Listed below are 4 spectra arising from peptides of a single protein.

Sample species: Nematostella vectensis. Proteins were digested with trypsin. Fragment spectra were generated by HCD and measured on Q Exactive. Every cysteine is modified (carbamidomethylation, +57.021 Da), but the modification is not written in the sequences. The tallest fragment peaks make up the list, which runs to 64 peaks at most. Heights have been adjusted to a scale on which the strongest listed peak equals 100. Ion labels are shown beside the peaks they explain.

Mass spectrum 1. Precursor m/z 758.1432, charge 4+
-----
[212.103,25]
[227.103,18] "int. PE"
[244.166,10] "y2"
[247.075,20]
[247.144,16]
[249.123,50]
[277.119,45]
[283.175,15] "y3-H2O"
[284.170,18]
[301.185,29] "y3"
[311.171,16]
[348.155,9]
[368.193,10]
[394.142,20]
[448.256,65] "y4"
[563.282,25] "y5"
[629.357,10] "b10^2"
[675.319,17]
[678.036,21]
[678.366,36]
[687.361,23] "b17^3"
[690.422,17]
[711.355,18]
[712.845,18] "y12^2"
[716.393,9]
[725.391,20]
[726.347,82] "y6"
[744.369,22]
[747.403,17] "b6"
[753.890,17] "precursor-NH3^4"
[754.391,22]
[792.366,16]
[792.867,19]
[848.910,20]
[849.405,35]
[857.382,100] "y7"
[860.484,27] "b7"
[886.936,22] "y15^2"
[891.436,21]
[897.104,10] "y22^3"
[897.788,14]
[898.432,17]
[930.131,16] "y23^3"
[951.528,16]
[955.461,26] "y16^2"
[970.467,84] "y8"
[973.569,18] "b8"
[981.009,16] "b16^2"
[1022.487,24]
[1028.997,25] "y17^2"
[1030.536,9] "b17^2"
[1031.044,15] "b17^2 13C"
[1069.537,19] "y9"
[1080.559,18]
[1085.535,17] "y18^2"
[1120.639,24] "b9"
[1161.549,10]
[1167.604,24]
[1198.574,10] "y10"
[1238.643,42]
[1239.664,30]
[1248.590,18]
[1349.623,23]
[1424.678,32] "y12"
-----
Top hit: KLVNEYLLFHYGKPEEVLMYDFGPK (0.99)

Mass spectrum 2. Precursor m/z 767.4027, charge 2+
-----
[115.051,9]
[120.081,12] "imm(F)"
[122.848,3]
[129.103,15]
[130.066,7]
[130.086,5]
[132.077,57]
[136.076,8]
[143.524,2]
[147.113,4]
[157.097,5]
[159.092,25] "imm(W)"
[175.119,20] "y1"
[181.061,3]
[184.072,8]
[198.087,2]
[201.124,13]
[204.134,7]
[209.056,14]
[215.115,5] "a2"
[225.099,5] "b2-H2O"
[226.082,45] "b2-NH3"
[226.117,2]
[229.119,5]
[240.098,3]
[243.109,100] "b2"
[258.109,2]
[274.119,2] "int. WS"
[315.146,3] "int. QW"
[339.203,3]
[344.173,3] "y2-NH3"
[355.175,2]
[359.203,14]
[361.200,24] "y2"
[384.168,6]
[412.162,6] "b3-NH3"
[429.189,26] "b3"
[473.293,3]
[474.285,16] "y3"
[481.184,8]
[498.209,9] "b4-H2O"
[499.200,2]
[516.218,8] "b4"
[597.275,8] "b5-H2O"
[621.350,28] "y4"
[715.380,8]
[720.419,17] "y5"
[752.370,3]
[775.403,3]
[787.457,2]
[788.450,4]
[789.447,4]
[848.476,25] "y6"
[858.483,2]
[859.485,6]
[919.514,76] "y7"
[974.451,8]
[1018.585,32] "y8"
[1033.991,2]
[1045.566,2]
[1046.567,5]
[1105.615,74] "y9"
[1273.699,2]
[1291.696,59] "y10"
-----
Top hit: NQWSVAQVFIWR (0.99)

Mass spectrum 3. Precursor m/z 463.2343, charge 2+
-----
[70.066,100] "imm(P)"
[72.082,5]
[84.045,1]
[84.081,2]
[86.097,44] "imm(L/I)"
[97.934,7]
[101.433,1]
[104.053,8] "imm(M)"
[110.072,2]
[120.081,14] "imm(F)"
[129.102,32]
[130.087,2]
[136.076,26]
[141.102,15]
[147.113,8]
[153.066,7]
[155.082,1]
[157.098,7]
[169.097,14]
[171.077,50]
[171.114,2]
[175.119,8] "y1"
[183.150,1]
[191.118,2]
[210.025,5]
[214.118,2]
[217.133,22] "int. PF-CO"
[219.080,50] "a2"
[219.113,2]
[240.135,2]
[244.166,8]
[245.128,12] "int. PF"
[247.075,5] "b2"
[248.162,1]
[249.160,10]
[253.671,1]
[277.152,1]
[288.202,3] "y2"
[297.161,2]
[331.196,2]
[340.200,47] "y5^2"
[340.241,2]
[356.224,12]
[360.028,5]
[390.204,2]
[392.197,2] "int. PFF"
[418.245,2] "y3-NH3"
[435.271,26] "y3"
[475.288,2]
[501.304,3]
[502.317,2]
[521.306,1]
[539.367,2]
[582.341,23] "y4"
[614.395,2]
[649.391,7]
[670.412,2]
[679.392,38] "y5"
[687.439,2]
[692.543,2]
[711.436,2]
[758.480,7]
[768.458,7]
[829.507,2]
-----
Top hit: DMPFFIR (0.98)

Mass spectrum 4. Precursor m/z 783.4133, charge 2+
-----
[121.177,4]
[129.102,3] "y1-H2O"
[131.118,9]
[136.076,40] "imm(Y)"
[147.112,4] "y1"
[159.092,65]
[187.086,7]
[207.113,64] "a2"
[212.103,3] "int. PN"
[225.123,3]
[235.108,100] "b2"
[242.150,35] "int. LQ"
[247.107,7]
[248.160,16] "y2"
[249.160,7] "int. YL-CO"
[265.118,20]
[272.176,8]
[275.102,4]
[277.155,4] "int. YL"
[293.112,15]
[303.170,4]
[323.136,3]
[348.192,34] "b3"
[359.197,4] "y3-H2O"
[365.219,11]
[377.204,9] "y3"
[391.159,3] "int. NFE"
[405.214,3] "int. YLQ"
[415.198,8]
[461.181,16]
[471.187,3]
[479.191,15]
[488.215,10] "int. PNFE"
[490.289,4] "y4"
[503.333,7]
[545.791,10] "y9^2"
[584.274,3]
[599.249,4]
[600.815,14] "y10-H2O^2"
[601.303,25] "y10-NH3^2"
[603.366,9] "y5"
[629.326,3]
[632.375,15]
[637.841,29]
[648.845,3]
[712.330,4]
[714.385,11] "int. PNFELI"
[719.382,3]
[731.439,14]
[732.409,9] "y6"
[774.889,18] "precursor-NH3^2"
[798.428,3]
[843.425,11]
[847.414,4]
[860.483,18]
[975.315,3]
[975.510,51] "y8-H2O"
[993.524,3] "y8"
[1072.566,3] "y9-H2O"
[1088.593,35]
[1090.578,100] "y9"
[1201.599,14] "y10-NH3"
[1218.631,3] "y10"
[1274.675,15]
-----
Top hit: AYLQPNFELIETK (0.99)

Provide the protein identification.
Methyltransferase type 11 domain-containing protein (NEMVEDRAFT_v1g178601, A7RJ18).

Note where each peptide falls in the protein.
KLVNEYLLFHYGKPEEVLMYDFGPK (39-63), AYLQPNFELIETK (245-257), DMPFFIR (258-264), NQWSVAQVFIWR (270-281).

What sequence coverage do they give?
57 of 290 residues; coverage 20%.